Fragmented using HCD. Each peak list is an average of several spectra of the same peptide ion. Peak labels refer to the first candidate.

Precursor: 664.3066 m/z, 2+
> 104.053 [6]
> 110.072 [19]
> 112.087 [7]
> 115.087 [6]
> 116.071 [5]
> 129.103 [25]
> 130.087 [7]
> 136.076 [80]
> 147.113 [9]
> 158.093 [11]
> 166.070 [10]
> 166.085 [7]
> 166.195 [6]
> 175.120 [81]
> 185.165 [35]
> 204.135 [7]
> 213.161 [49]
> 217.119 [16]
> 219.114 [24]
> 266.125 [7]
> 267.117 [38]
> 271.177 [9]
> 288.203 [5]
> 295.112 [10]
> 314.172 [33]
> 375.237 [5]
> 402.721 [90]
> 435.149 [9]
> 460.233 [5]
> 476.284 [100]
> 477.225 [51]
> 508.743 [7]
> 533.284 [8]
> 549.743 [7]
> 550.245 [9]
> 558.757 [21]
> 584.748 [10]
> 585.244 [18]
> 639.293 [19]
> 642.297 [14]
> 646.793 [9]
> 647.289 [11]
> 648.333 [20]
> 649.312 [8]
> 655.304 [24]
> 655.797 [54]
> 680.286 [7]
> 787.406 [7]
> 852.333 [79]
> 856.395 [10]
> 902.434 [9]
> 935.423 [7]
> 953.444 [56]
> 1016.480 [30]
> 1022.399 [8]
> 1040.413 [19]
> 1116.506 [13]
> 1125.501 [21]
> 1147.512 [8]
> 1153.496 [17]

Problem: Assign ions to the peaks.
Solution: {"175.120": "y1 +R", "288.203": "y2 +I", "375.237": "y3 +S", "476.284": "y4 +T", "648.333": "y6 +GD", "402.721": "y7(2+) +R", "460.233": "y8(2+) +D", "295.112": "b2 +YM", "680.286": "b5 +NDR", "852.333": "b7 +GD", "1040.413": "b9 +TS", "1153.496": "b10 +I", "158.093": "y1-NH3", "271.177": "y2-NH3", "787.406": "y7-NH3", "902.434": "y8-NH3", "1016.480": "y9-NH3", "508.743": "y9-NH3(2+)", "1147.512": "y10-NH3", "1022.399": "b9-H2O", "267.117": "a2", "1125.501": "a10", "655.304": "p-H2O(2+)", "655.797": "p-NH3(2+)", "104.053": "M immonium", "112.087": "R-NH3 immonium", "136.076": "Y immonium"}

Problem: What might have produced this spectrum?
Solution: {"YMNDRGDTSIR": "confident, 99%"}

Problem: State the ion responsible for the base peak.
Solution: The annotation at m/z 476.284 is y4, which stands for the last 4 residues (TSIR), charge 1+.

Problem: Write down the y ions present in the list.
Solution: y1, y2, y3, y4, y6, y7 and y8.

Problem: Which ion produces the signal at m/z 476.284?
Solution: m/z: 476.284 | Ion: y4 | Description: the last 4 residues (TSIR), charge 1+